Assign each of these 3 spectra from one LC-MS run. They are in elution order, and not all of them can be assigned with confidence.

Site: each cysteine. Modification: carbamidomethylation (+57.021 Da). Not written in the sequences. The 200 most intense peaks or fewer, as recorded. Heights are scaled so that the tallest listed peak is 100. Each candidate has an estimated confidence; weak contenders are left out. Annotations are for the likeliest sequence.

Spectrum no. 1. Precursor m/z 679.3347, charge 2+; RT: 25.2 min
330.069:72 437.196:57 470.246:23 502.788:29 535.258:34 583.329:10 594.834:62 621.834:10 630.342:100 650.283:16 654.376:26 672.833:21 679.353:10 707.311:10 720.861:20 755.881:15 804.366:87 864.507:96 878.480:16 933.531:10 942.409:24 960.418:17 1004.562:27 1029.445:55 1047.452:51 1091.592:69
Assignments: [(470.246, "y4+"), (583.329, "y5+"), (654.376, "y6+"), (864.507, "y8+"), (933.531, "y9-H3PO4+"), (1004.562, "y10-H3PO4+"), (502.788, "y10-H3PO4++"), (1091.592, "y11-H3PO4+"), (594.834, "y12-H3PO4++"), (630.342, "precursor-H3PO4++")]
Ranking:
1. APSAS(ph)PLALHASR	99%

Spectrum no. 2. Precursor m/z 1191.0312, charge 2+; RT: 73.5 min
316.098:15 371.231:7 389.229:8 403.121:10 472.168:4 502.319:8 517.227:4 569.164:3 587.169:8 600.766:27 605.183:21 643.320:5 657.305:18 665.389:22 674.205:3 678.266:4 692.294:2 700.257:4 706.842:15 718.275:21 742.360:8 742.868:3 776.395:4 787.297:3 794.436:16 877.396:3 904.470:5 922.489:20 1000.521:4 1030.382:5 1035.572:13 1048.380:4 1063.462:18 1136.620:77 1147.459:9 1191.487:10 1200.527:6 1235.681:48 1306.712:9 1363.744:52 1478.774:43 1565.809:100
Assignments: [(502.319, "y4+"), (665.389, "y5+"), (794.436, "y6+"), (922.489, "y7+"), (1035.572, "y8+"), (1136.620, "y9+"), (1235.681, "y10+"), (1306.712, "y11+"), (1363.744, "y12+"), (1478.774, "y13+"), (1565.809, "y14+"), (371.231, "y3-H2O+"), (904.470, "y7-H2O+"), (316.098, "b3-H3PO4+"), (605.183, "b6-H3PO4+"), (718.275, "b7-H3PO4+"), (1048.380, "b11-H3PO4+"), (1147.459, "b12-H3PO4+")]
Ranking:
1. S(ph)MDSSDLSDGAVTLQEYLELK	65%
2. SMDS(ph)SDLSDGAVTLQEYLELK	20%
3. SMDSS(ph)DLSDGAVTLQEYLELK	15%

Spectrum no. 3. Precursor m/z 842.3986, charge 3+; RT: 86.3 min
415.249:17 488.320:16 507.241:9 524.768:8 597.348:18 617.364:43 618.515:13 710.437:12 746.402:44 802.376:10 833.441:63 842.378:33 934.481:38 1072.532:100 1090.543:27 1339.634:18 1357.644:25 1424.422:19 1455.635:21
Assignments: [(488.320, "y4+"), (617.364, "y5+"), (746.402, "y6+"), (833.441, "y7+"), (934.481, "y8+"), (415.249, "b4+"), (1090.543, "y10-H3PO4+"), (710.437, "b7-H3PO4+")]
Ranking:
1. SILTS(ph)LLLNSSQSS(ph)TSEETVLR	15%
2. SILTS(ph)LLLNSSQS(ph)STSEETVLR	15%
3. SILTSLLLNSS(ph)QSS(ph)TSEETVLR	5%
4. S(ph)ILTSLLLNSSQSS(ph)TSEETVLR	5%

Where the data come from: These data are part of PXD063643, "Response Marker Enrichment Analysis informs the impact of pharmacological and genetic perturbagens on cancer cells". Species of origin: Homo sapiens. Recorded for this sample: strain: P31/FUJ; material: acute myeloid leukaemia cell line cells; health: acute myeloid leukaemia; treatment: cytarabine; dose: 2 µM; time: 2 h; extract: phosphopeptide enrichment (TiO2). Proteins were digested with trypsin. The measurements were made on Q Exactive.